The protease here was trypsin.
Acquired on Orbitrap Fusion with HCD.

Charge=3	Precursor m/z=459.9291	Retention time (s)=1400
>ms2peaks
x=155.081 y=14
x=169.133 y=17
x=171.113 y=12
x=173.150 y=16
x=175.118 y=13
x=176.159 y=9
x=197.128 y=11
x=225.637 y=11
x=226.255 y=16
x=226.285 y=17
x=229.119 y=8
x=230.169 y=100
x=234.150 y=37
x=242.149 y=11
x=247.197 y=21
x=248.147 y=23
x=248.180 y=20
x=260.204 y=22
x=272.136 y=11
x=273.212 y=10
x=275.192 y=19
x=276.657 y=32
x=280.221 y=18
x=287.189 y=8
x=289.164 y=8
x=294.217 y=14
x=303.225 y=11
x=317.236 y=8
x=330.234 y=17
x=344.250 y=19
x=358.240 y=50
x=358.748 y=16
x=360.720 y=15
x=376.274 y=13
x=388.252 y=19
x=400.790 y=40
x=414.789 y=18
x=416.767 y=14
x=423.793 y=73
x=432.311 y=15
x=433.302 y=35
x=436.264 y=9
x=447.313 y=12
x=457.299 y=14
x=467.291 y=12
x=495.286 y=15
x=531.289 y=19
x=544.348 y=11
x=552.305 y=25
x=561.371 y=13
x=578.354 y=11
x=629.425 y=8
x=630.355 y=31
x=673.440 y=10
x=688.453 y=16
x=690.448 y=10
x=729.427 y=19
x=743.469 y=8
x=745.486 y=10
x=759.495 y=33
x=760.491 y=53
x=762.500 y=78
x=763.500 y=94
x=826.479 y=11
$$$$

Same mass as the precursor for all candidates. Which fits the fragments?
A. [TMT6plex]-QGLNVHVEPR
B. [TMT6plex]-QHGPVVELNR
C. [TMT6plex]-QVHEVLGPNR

Final answer: B, [TMT6plex]-QHGPVVELNR.

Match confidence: secure, 99%
Annotation:
- 175.118: y1
- 230.169: whole tag
- 248.147: b2++
- 272.136: y2-NH3
- 276.657: b3++
- 289.164: y2
- 330.234: a1
- 467.291: a2
- 495.286: b2
- 531.289: y4
- 552.305: b3
- 630.355: y5
- 729.427: y6
- 826.479: y7